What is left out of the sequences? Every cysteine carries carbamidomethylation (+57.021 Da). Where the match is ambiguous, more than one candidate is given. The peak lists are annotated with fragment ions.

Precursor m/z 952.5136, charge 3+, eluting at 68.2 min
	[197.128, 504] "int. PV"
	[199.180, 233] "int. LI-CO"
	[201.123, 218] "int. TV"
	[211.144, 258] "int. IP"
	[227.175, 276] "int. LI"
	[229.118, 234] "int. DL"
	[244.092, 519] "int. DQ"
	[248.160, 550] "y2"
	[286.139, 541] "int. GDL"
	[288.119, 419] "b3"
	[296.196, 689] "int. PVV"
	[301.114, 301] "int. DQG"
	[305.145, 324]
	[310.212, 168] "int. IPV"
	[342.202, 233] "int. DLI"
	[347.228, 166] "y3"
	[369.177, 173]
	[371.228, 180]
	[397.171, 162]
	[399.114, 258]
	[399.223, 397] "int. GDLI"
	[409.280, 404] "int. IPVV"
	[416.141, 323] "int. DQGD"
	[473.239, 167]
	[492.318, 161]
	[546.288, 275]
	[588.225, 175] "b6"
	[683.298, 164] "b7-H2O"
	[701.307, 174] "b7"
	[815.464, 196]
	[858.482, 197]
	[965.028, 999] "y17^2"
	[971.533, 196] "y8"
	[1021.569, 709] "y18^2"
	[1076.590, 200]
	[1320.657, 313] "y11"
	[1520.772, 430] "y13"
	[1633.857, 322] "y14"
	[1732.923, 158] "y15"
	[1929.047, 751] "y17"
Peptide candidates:
* TADQGDLIIPVVITVYADRSFSFVTK - 0.90
Mods: none; Theoretical neutral mass: 2854.5117 Da; Protein match: Large ribosomal subunit protein uL11 (rplK, C7G6S6); Position in protein: 46-71; Protein's organism: Roseburia intestinalis; Precursor neutral mass: 2854.519 Da; Order not fixed by the main ion series: T1-D3, Q4-D6, P10-V11, T14-V15, Y16-D18, R19-F23, T25-K26

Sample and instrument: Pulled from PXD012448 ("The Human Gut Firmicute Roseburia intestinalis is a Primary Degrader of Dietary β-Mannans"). Sample: Roseburia intestinalis L1-82. Sample details: strain: L1-82; genome: PRJNA30005; medium: YCFA with 0.5% glucose; time: mid-exponential phase. The digestion used trypsin. Setup: Q Exactive, HCD.